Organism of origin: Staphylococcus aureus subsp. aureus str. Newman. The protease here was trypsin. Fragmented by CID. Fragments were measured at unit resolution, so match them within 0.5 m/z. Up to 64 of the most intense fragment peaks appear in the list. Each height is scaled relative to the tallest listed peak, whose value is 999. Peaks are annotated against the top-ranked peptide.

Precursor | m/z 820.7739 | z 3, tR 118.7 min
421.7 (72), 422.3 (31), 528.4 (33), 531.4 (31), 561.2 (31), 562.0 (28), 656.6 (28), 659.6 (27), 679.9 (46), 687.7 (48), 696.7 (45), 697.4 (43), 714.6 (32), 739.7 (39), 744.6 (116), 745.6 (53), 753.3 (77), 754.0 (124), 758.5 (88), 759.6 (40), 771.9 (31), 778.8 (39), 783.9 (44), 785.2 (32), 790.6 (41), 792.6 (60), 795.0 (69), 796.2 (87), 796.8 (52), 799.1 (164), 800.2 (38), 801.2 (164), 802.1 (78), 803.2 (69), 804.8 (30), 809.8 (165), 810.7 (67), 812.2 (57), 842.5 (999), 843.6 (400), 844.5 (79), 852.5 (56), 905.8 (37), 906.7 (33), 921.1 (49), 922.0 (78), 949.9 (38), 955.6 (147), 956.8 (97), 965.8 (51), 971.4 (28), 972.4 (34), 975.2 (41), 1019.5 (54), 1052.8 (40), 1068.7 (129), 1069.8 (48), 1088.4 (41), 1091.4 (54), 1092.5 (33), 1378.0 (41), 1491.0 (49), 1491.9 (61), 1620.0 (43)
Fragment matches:
528.4,y5-NH3
531.4,b5
744.6,b14-H2O^2
758.5,b7
759.6,b7 isotope
801.2,b15-H2O^2
809.8,b15^2
842.5,y8
843.6,y8 isotope
955.6,y9
956.8,y9 isotope
1068.7,y10
1069.8,y10 isotope
Suggested sequence: KIGMTQVFGEN[Deamidated]GELIPVTVVEAK - leaning